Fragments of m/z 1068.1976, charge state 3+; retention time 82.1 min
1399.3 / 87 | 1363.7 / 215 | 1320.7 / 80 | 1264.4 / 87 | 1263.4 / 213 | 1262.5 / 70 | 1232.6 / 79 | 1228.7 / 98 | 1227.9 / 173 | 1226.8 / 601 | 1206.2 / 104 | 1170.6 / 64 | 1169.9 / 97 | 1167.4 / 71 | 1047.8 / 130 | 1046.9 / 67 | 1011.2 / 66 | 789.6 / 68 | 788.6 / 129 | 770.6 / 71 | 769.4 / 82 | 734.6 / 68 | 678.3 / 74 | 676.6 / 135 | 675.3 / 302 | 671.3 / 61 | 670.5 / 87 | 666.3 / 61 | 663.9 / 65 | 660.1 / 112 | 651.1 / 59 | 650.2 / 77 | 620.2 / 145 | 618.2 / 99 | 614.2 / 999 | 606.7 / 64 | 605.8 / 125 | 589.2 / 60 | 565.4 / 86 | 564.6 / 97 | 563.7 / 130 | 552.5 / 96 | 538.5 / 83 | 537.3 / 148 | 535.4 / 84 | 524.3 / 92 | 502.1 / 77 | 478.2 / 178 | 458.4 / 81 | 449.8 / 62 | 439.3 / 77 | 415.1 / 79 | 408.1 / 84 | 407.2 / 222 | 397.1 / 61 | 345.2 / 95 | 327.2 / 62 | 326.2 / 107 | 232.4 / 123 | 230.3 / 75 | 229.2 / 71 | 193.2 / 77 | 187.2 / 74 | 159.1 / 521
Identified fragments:
159.1	W immonium
193.2	a2
232.4	y2
345.2	y3
407.2	b3
408.1	b3 isotope
458.4	y4
478.2	b4
537.3	a5
614.2	y11²⁺
618.2	y5
670.5	y12²⁺
675.3	y6
678.3	b6
788.6	y7
789.6	y7 isotope
1169.9	y21²⁺
1226.8	y11
1227.9	y11 isotope
1263.4	y23²⁺
1363.7	y25²⁺
Best hit: GYWASLDASTQ(+0.98)TTHELTIPNNLIGC(+57.02)IIGR - about even or GYWASLDASTQTTHELTIPNNLIGC(+57.02)IIGR selected as M+1 - less likely or GYWASLDASTQTTHELTIPNN(+0.98)LIGC(+57.02)IIGR - less likely or GYWASLDASTQTTHELTIPN(+0.98)NLIGC(+57.02)IIGR - less likely
Measured neutral mass: 3201.571 Da

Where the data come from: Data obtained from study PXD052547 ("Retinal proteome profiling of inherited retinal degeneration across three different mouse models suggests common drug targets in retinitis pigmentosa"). Biological source: Mus musculus. The study profiles the retinal proteome of three inherited retinal degeneration mouse models (rd10, RhoP23H/WT and Rpe65 knockout) against age- and sex-matched wild-type mice to find shared disease pathways and drug targets in retinitis pigmentosa. Cohorts were raised at two institutions and measured in three facilities with data-dependent or data-independent acquisition. The runs here are P23H heterozygous retinas from one data-dependent acquisition cohort. Recorded for this sample: material: retina; genotype: RhoP23H/WT heterozygous; health: retinitis pigmentosa model (autosomal dominant). The peptides come from proteins digested with trypsin. The instrument in this experiment was Orbitrap Fusion Lumos; ions were fragmented by HCD. Expect fragment mass errors of up to 0.5 m/z.